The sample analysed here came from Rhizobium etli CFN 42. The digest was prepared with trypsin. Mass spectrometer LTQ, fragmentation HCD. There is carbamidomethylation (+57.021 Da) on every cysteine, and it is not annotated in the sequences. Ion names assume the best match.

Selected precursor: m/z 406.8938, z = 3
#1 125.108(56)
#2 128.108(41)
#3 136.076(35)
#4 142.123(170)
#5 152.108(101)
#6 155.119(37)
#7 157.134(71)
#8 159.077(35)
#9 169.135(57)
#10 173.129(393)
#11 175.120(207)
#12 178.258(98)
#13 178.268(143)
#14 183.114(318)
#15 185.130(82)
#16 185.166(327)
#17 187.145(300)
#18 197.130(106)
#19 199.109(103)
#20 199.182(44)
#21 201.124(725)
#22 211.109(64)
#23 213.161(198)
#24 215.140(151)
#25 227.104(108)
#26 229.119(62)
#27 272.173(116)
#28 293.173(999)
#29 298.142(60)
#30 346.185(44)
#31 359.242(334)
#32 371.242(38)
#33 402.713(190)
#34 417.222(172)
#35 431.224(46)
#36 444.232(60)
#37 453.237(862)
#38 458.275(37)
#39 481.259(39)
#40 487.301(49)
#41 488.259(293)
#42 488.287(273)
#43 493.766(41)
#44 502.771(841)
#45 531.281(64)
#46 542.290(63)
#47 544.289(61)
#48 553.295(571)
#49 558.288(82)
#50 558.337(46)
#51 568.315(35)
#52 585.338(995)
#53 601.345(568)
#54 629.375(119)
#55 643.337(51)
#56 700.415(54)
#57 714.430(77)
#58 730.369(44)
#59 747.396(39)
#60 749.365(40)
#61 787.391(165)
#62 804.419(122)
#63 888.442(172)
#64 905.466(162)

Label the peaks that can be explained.
175.120 -> y1 +R, 272.173 -> y2 +P, 747.396 -> y6, 804.419 -> y7 +G, 402.713 -> y7(2+), 905.466 -> y8 +T, 453.237 -> y8(2+), 502.771 -> y9(2+) +V, 553.295 -> y10(2+) +T, 215.140 -> b2 +LT, 542.290 -> y4-17, 643.337 -> y5-17, 730.369 -> y6-17, 787.391 -> y7-17, 888.442 -> y8-17, 444.232 -> y8-18(2+), 493.766 -> y9-18(2+), 544.289 -> y10-18(2+), 197.130 -> b2-18, 187.145 -> a2

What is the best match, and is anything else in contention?
LTVTGSTMRPR (confidence 0.99)
Likely also present: IAAAIAAGR [z=2] - 185.130 -> b2, 487.301 -> y5, 558.337 -> y6, 629.375 -> y7, 700.415 -> y8